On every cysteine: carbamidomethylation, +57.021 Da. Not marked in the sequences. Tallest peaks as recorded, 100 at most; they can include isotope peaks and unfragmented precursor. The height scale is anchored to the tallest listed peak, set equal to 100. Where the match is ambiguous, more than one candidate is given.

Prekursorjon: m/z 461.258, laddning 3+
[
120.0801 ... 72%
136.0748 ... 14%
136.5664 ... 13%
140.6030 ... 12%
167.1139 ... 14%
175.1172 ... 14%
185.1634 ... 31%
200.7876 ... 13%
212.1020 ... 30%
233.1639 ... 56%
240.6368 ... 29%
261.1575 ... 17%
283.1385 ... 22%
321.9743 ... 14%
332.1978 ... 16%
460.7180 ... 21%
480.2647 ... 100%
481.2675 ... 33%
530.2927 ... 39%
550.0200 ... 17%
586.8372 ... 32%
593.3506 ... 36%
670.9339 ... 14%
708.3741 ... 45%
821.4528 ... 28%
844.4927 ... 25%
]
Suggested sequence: LFAASAIDIPAHR, 0.99
Modified residues: none
Theoretical neutral mass: 1380.7514 Da
Matched intensity: 59%
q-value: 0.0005
Source protein: HEAT repeat-containing protein 1 homolog (toe-1, Q23495)
Organism: Caenorhabditis elegans
Stretches of unproven order: L1-F2, A4-A6, P10-H12
Fragment assignments: {"120.0801": "imm F", "175.1172": "y1", "233.1639": "a2", "240.6368": "y4²⁺", "261.1575": "b2", "332.1978": "b3", "480.2647": "y4", "481.2675": "y4 M+1", "593.3506": "y5", "708.3741": "y6", "821.4528": "y7"}

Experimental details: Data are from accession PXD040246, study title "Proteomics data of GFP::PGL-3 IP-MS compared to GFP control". The sample was taken from Caenorhabditis elegans. Experimental condition: material: embryos; treatment: heat stress (26 °C); extract: GFP-Trap immunoprecipitation. Enzymatic digestion was performed using trypsin. MS2 spectra: HCD, acquired on Orbitrap Exploris 480.